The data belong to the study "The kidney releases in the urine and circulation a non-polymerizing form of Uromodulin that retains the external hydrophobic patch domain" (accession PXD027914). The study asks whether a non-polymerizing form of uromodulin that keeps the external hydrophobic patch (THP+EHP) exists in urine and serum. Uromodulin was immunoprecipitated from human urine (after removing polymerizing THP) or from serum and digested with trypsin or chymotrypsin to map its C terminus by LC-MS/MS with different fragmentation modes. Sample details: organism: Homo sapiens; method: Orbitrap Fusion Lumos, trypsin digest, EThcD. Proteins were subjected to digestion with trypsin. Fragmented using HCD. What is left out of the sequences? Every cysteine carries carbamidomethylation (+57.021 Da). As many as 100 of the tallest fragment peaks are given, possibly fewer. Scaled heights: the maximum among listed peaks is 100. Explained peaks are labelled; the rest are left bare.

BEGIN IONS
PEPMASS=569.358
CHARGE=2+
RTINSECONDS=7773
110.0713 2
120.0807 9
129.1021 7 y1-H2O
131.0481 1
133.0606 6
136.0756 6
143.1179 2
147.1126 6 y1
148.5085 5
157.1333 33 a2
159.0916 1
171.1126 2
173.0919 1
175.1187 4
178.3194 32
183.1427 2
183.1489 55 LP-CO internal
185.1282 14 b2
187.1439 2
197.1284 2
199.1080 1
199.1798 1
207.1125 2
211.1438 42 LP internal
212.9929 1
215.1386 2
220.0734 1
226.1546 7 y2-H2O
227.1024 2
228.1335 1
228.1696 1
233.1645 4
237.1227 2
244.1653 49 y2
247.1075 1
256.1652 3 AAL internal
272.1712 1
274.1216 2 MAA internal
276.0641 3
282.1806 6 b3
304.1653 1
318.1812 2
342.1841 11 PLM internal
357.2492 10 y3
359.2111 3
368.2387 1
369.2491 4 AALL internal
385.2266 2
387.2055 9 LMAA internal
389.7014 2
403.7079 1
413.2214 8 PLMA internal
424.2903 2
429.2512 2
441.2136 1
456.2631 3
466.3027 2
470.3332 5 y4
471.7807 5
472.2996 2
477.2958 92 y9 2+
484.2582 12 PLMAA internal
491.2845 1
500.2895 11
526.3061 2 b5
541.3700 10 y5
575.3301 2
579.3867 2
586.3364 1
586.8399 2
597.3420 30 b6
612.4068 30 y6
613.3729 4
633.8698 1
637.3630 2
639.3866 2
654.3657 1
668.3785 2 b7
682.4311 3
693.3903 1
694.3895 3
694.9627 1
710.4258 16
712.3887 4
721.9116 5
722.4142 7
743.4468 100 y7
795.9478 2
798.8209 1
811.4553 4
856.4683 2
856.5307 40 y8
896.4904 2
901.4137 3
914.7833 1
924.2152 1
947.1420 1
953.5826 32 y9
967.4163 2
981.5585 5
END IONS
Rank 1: ALPLMAALLPK
Certainty: 0.99
Other possibilities: none
Mods: none | Elemental formula: C54H96N12O12S | Calculated monoisotopic mass: 1136.6991 Da | Bonds covered: 9 of 10 | Order taken from the database: A1-L2
Another precursor seems to contribute: DCYTALGIVHTLWR, charge 3, m/z 568.96; its peaks: y1 at 175.1187, b2 at 276.0641, y4 at 575.3301, y5 at 712.3887, y6 at 811.4553, y8 at 981.5585